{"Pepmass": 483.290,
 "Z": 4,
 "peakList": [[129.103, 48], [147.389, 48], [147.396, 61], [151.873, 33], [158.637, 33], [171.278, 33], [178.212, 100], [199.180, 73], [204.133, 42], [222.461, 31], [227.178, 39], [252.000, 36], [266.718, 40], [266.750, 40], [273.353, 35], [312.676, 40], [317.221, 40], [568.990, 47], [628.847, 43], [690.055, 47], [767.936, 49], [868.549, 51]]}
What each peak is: 204.133 -> y2, 317.221 -> y3, 868.549 -> y8, 227.178 -> b2, 129.103 -> y1-H2O, 628.847 -> b12-H2O²⁺, 199.180 -> a2
Best match: LLAVDHEGVKPDILILGK
Confidence in the match: toss-up, 60%
Runners-up: nothing close
Precursor neutral mass: 1929.131 Da

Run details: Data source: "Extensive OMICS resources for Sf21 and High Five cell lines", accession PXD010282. Organisms in this study: Spodoptera frugiperda and Trichoplusia ni. The sample: strain: High Five; material: cells; extract: tryptic peptides, high pH reversed-phase prefractionated; method: MaxQuant Andromeda peak list, HCD FTMS. Digestion enzyme: trypsin. Multiply charged fragments may be listed at their singly charged m/z, since the data were charge-deconvoluted.